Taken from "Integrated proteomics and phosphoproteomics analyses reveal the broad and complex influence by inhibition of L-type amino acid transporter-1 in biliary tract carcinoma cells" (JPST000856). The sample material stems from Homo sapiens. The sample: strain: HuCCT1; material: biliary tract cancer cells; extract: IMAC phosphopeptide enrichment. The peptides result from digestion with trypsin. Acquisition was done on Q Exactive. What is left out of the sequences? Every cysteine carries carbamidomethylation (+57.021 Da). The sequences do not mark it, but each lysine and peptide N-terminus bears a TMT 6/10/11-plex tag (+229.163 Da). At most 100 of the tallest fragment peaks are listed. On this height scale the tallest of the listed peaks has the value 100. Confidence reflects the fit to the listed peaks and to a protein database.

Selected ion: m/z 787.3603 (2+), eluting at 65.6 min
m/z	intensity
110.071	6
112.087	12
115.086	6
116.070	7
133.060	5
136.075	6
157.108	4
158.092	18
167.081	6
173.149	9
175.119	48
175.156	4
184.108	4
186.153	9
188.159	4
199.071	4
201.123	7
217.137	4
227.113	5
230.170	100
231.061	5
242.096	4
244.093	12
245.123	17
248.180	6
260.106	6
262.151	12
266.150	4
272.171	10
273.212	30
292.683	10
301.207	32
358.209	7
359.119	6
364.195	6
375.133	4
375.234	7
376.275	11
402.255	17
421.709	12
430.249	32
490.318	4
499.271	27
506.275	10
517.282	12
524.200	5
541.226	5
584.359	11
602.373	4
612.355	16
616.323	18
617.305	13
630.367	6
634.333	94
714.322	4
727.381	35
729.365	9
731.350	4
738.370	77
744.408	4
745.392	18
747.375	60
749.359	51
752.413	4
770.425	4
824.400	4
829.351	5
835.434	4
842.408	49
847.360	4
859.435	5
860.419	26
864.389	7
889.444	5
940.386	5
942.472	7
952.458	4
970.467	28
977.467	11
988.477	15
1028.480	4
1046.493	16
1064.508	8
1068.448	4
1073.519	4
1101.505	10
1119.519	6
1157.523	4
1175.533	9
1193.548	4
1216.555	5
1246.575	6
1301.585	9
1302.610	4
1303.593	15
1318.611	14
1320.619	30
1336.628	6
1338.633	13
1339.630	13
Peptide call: AES[+79.9663]LDDQMLSR
Match probability: 0.99
Runners-up: n/a
Modified residues: phosphorylation on S3 | Theoretical neutral mass: 1572.7058 Da | Explained intensity: 63% | Bond coverage: 10 of 10 | Taxon: Homo sapiens | Observed mass: 1572.706 Da
Explained peaks: imm(R-NH3) (112.087) | y_1-H2O (157.108) | y_1-NH3 (158.092) | y_1 (175.119) | int LS (201.123) | whole tag (230.170) | int DD (231.061) | int DQ (244.093) | y_2-NH3 (245.123) | int QM (260.106) | y_2 (262.151) | a_1 (273.212) | b_1 (301.207) | y_3-NH3 (358.209) | int DDQ (359.119) | int DQM (375.133) | y_3 (375.234) | a_2 (402.255) | b_2 (430.249) | b_3-H3PO4 (499.271) | y_4 (506.275) | b_4-H3PO4 (612.355) | y_5-H2O (616.323) | y_5-NH3 (617.305) | y_5 (634.333) | b_5-H3PO4 (727.381) | y_6-H2O (731.350) | p-H3PO4++ (738.370) | y_6 (749.359) | b_6-H3PO4 (842.408) | y_7-NH3 (847.360) | y_7 (864.389) | b_6 (940.386) | b_7-H3PO4 (970.467) | y_8 (977.467) | y_9-H3PO4 (1046.493) | b_7 (1068.448) | b_8-H3PO4 (1101.505) | y_10-H3PO4 (1175.533)